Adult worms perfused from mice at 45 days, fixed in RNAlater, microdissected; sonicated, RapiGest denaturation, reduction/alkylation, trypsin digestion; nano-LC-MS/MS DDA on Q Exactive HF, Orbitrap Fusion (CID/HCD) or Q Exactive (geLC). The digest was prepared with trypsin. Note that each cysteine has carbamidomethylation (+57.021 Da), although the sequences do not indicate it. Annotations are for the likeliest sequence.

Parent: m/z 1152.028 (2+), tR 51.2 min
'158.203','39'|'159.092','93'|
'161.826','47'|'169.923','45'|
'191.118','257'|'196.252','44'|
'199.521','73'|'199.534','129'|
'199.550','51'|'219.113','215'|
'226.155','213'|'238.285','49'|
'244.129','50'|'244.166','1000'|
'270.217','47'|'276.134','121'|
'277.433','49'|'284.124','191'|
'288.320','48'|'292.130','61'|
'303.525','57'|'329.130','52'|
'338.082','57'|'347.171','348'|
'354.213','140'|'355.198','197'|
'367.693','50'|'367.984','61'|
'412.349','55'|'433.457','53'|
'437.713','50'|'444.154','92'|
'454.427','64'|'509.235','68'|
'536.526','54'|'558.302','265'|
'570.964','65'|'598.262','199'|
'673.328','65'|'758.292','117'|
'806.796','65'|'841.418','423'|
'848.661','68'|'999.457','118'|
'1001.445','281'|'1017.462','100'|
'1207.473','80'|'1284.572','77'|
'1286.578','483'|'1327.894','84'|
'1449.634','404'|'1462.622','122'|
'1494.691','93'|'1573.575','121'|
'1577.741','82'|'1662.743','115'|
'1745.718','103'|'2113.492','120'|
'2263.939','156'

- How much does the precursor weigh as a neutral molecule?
  2302.041 Da, where the mass equals 2 times (m/z − 1.00728).

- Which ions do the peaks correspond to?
  imm. W at 159.092; a(2) at 191.118; b(2) at 219.113; y(2)-18 at 226.155; internal-DK at 244.129; y(2) at 244.166; internal-FQ at 276.134; internal-PAD at 284.124; internal-QY at 292.130; b(3) at 347.171; y(3)-18 at 354.213; y(3)-17 at 355.198; internal-CPAD at 444.154; y(4) at 558.302; internal-PADWQ at 598.262; y(5) at 673.328; y(7) at 841.418; b(8)-18 at 999.457; y(8) at 1001.445; b(8) at 1017.462; b(11)-18 at 1284.572; y(11) at 1286.578; y(12) at 1449.634; b(12) at 1462.622; y(13) at 1577.741; b(15) at 1745.718

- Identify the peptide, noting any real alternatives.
  1. AFQYTDKYGEVCPADWQPK (confidence 99%)